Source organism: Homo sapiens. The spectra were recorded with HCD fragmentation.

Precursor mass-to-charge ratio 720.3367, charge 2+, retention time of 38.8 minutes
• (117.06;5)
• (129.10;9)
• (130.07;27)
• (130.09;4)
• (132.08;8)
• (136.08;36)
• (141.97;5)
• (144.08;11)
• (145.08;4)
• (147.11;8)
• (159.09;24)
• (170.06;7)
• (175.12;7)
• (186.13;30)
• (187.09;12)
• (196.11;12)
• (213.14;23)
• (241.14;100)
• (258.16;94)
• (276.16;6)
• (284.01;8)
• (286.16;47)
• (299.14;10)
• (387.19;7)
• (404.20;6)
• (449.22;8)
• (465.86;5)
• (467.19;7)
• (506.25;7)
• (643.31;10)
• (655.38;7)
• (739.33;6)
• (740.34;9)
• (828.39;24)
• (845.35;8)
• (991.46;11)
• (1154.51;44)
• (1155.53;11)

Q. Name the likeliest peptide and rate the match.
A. WVYYANHTEEK
Confidence in the match: secure

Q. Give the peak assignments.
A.
y1-18	129.10
y1-17	130.09
Imm-Y	136.08
y1	147.11
Imm-W	159.09
a2	258.16
y2	276.16
b2	286.16
y3-18	387.19
b3	449.22
y4	506.25
y5	643.31
y6-18	739.33
y7	828.39
y8	991.46
y9	1154.51

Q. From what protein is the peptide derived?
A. WW domain-containing oxidoreductase (WWOX, Q9NZC7), residues 31 to 41.

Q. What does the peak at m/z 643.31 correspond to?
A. That's y5 at m/z 643.31, in other words the last 5 residues (HTEEK), charge 1+.